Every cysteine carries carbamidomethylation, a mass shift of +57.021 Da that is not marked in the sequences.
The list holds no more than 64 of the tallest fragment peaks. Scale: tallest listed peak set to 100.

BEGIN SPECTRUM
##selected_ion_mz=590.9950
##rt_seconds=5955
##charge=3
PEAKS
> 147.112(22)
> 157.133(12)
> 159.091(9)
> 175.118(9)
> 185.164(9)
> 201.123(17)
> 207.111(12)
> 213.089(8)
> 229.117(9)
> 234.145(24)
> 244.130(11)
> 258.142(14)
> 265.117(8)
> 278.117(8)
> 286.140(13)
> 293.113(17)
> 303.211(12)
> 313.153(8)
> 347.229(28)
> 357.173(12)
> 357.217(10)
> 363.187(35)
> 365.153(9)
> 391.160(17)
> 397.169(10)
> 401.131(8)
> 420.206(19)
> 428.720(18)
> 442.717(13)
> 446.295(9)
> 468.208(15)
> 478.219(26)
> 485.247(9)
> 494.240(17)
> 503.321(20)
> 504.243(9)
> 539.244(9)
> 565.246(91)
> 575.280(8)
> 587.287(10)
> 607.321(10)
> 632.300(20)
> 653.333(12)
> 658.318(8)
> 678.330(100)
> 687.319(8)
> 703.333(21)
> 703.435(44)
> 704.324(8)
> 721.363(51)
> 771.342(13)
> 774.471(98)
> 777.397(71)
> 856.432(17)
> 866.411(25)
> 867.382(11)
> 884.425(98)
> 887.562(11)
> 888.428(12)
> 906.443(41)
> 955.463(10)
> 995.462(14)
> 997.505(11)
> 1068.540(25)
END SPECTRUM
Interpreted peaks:
147.11 → y1 +K
234.15 → y2 +S
347.23 → y3 +L
446.30 → y4 +V
503.32 → y5 +G
703.44 → y7 +LS
774.47 → y8 +A
887.56 → y9 +L
494.24 → b5
607.32 → b6 +I
721.36 → b7 +N
884.43 → b8 +Y
442.72 → b8²⁺
997.51 → b9 +L
1068.54 → b10 +A
866.41 → b8-H2O
157.13 → a2
856.43 → a8
244.13 → int SGV
258.14 → int LSG
Proposed peptide: LAGHDINYLALSGVLSK
Probability: 99%
Lower-ranked matches: none
Formula: C80H131N21O24 | Error: -2.5 ppm | Protein match: Alpha-methylacyl-CoA racemase (AMACR, Q9UHK6) | Location: 119-135 | Protein's organism: Homo sapiens
Apparently also in the isolation window: FQDLGAAYEVLSDSEK (3+), giving y3 363.19, b3 391.16, b4 504.24, y5 565.25, b6 632.30, y6 678.33, y7 777.40, y8 906.44

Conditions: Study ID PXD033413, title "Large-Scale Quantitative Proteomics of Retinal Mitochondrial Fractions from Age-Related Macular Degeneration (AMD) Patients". Sample origin: Homo sapiens. The digestion used trypsin. Recorded on Orbitrap Fusion Lumos.